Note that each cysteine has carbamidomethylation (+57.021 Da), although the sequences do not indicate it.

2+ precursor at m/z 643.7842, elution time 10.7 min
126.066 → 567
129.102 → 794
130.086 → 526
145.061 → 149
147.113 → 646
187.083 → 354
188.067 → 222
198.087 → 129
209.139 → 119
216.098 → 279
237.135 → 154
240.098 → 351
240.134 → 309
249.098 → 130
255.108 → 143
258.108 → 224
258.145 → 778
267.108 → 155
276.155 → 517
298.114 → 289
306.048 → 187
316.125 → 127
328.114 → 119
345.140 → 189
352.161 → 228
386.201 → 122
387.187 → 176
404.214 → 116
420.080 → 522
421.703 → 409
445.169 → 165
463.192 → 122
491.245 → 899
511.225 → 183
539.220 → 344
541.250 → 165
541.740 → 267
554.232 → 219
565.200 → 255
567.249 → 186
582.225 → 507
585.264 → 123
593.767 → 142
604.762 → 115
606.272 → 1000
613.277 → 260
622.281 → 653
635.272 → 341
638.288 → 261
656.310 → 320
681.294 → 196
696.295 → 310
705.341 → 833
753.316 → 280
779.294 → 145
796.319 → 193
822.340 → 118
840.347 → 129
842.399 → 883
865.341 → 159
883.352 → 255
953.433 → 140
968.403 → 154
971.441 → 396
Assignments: 147.113 (y1 +K), 276.155 (y2 +E), 404.214 (y3 +Q), 491.245 (y4 +S), 606.272 (y5 +D), 705.341 (y6 +V), 842.399 (y7 +H), 421.703 (y7(2+)), 971.441 (y8 +E), 593.767 (y10(2+) +SQ), 188.067 (b2 +(carb)-GS), 316.125 (b3 +Q), 445.169 (b4 +E), 582.225 (b5 +H), 681.294 (b6 +V), 796.319 (b7 +D), 883.352 (b8 +S), 129.102 (y1-H2O), 130.086 (y1-NH3), 258.145 (y2-H2O), 386.201 (y3-H2O), 387.187 (y3-NH3), 953.433 (y8-H2O), 541.250 (y9-H2O(2+)), 541.740 (y9-NH3(2+)), 298.114 (b3-H2O), 565.200 (b5-NH3), 779.294 (b7-NH3), 865.341 (b8-H2O), 554.232 (a5), 635.272 (prec-NH3(2+)), 198.087 (int. SQ-H2O), 209.139 (int. HV-CO), 216.098 (int. SQ), 237.135 (int. HV), 240.098 (int. QE-H2O), 249.098 (int. EH-H2O), 258.108 (int. QE), 267.108 (int. EH), 345.140 (int. SQE), 352.161 (int. HVD)
First choice: (carb)-GSQEHVDSQEK (prob. 99%)
Modified residues: carbamylation on the N-terminus
Molecular formula: C50H79N17O23
Matched intensity: 70%
Backbone bonds with an ion: 10 of 10
Residues the ladder does not order: none

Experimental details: The sample under study is from Homo sapiens. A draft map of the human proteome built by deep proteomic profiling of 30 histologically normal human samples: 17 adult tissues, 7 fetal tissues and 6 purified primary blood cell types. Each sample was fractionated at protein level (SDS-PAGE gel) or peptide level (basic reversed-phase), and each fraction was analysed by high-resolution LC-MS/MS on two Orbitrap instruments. Sample details: clinical group: histologically normal; time: adult; material: CD4+ T cells; extract: basic reversed-phase peptide fractionation; method: basic reversed-phase fractionation, LTQ Orbitrap Elite; fraction: 17. The sample was digested using trypsin. Spectra were acquired by HCD fragmentation.